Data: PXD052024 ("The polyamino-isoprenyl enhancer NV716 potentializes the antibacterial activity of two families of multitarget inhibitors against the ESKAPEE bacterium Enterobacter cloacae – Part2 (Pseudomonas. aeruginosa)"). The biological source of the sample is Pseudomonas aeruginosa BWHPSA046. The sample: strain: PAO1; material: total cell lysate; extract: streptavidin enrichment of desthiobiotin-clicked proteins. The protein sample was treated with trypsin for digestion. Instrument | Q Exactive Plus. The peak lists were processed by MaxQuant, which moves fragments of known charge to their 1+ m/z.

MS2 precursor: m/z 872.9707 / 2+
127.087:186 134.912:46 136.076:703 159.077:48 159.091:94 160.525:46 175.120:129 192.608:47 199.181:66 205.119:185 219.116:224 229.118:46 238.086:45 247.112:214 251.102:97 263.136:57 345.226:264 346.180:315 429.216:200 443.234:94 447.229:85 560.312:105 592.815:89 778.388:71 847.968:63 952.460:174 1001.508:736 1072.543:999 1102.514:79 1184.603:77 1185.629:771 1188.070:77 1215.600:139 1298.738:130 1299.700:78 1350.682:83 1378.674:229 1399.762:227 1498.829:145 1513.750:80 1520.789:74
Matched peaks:
mz,ion
175.12,y(1)
219.12,a(2)
247.11,b(2)
345.23,y(3)
346.18,b(3)
429.22,b(4)-H2O
447.23,b(4)
560.31,b(5)
1001.51,y(9)
1072.54,y(10)
1185.63,y(11)
1399.76,y(13)
1498.83,y(14)
Match: M(+15.99)VVTLIAPIAMEDGLR (confidence 0.99)
Modified residues: oxidation on M1
Calculated mass: 1743.9263 Da
Precursor mass error: +0.3 ppm
Intensity explained: 58%
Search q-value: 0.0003
Protein: Elongation factor Tu (tufA, P09591)
Species: Pseudomonas aeruginosa
Precursor neutral mass: 1743.927 Da
Order not fixed by the main ion series: M1-V2, P8-D13, G14-L15